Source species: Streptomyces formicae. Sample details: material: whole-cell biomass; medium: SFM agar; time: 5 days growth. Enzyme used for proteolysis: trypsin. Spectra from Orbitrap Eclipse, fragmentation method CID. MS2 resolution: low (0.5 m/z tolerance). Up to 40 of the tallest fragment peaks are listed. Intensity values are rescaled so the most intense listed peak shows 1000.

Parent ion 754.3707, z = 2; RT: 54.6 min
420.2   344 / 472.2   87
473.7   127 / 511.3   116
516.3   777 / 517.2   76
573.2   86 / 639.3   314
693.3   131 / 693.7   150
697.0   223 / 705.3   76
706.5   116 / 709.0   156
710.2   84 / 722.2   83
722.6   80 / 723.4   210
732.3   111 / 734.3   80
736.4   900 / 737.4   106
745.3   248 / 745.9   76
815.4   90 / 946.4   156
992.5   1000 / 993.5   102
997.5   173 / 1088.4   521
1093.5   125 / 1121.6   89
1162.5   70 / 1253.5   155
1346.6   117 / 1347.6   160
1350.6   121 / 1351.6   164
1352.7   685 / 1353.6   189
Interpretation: [+304.2071]-C[+57.0215]VEALDERPD
Confidence: 25%
Runners-up: anything else - 75%
Labelled peaks:
420.2   344 n/a / 472.2   87 n/a
473.7   127 n/a / 511.3   116 n/a
516.3   777 y4 / 517.2   76 y4 iso1
573.2   86 n/a / 639.3   314 b8 2+
693.3   131 b3 / 693.7   150 n/a
697.0   223 n/a / 705.3   76 n/a
706.5   116 n/a / 709.0   156 n/a
710.2   84 n/a / 722.2   83 n/a
722.6   80 n/a / 723.4   210 n/a
732.3   111 n/a / 734.3   80 n/a
736.4   900 a4 / 737.4   106 n/a
745.3   248 prec-H2O 2+ / 745.9   76 n/a
815.4   90 y7 / 946.4   156 n/a
992.5   1000 b6 / 993.5   102 b6 iso1
997.5   173 n/a / 1088.4   521 n/a
1093.5   125 n/a / 1121.6   89 b7
1162.5   70 n/a / 1253.5   155 n/a
1346.6   117 n/a / 1347.6   160 n/a
1350.6   121 n/a / 1351.6   164 n/a
1352.7   685 n/a / 1353.6   189 n/a